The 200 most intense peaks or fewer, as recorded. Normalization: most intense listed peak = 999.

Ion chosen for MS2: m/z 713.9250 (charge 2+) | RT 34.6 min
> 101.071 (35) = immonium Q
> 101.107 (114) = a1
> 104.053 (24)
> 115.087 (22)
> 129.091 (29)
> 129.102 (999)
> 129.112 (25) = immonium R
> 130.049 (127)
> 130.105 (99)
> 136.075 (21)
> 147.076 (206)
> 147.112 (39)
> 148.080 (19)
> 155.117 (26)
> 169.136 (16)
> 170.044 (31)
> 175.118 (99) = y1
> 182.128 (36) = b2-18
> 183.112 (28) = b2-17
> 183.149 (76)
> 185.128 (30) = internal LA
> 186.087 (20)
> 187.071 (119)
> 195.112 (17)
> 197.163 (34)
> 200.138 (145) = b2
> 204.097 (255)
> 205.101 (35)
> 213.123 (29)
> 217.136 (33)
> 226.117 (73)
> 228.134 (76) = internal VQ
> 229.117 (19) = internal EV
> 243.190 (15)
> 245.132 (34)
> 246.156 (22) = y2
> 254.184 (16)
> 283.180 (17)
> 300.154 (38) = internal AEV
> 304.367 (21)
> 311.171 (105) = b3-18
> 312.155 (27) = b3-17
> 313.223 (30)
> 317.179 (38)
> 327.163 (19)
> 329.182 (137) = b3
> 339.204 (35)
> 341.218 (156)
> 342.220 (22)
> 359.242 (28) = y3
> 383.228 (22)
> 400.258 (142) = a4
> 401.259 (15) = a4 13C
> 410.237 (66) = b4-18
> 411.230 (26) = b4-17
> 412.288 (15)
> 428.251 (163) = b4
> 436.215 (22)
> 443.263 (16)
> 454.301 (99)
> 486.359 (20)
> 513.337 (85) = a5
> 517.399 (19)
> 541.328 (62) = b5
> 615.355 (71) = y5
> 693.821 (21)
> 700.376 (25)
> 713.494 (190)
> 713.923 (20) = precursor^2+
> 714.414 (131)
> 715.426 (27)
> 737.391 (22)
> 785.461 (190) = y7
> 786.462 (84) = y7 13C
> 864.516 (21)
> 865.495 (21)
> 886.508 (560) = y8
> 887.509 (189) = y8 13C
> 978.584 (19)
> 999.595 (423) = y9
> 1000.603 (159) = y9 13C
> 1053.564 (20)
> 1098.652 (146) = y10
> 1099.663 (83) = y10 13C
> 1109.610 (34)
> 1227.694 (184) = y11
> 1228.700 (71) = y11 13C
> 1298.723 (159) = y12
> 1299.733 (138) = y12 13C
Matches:
1. KAEVITAVQQLAR 0.99
Modified residues: none; Formula: C62H111N19O19; Share of listed intensity explained: 53%; Bond coverage: 10 of 12; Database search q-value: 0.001; Neutral mass: 1425.835 Da; Residues the ladder does not order: A7-V8

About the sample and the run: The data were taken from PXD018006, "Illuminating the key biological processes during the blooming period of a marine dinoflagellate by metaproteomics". Material from Prorocentrum donghaiense was analysed. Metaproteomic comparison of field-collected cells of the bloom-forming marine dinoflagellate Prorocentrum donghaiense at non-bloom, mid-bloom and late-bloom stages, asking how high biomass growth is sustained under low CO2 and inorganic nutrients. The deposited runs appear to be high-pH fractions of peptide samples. Sample details: material: cells (field phytoplankton); setting: coastal sea, dinoflagellate bloom area; extract: tryptic peptides, high-pH reversed-phase fraction. Protease: trypsin. MS instrument: Q Exactive HF | fragmentation: HCD.